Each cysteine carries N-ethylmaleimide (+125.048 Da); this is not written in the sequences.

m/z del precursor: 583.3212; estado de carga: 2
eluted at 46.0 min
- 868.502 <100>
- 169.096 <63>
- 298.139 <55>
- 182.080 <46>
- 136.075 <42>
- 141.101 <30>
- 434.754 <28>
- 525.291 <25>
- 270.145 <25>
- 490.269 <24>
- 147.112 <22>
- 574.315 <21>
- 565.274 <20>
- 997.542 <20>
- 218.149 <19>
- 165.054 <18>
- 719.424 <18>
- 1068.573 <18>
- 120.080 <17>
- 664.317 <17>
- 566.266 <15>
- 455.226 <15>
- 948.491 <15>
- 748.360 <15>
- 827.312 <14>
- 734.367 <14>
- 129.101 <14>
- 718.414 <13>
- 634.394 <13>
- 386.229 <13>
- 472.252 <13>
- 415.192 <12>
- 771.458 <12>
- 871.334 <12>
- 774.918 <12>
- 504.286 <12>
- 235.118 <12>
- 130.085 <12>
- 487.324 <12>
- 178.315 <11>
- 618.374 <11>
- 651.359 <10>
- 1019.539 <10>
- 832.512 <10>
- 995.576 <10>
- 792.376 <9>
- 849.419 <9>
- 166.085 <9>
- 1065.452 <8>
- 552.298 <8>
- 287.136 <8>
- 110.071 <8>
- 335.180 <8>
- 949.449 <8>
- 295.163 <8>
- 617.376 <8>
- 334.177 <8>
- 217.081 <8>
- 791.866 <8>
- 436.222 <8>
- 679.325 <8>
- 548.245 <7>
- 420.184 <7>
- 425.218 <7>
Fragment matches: {"147.112": "y1 +K", "218.149": "y2 +A", "487.324": "y5 +GLV", "634.394": "y6 +F", "771.458": "y7 +H", "386.229": "y7²⁺", "868.502": "y8 +P", "434.754": "y8²⁺", "997.542": "y9 +E", "1068.573": "y10 +A", "169.096": "b2 +PA", "298.139": "b3 +E", "679.325": "b6 +PHF", "849.419": "b8 +GL", "425.218": "b8²⁺", "948.491": "b9 +V", "1019.539": "b10 +A", "129.101": "y1-H2O", "130.085": "y1-NH3", "617.376": "y6-NH3", "490.269": "y9-H2O²⁺", "141.101": "a2", "270.145": "a3", "574.315": "prec-H2O²⁺", "235.118": "PH internal", "651.359": "PHFGLV internal", "110.071": "immonium H", "120.080": "immonium F"}
What it could be:
1) PAEPHFGLVAK (confidence 99%)
Mods: none; Elemental formula: C55H84N14O14; Precursor mass error: -1.1 ppm; Bond coverage: 9 of 10; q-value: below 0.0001; Precursor neutral mass: 1164.628 Da; Peptide ends: one end was not made by the enzyme

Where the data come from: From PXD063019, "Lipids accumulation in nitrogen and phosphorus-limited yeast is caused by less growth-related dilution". Organisms in this study: Yarrowia lipolytica and Rhodotorula toruloides. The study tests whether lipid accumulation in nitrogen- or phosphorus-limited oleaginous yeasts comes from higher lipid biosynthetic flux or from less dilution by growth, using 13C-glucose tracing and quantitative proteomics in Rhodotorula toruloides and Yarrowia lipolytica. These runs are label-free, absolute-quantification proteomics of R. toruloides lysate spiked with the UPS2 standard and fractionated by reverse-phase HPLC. Sample details: strain: IFO0880; material: cells; method: label-free data-dependent acquisition, Orbitrap Fusion Lumos. Digestion enzyme: trypsin. Fragmentation by HCD.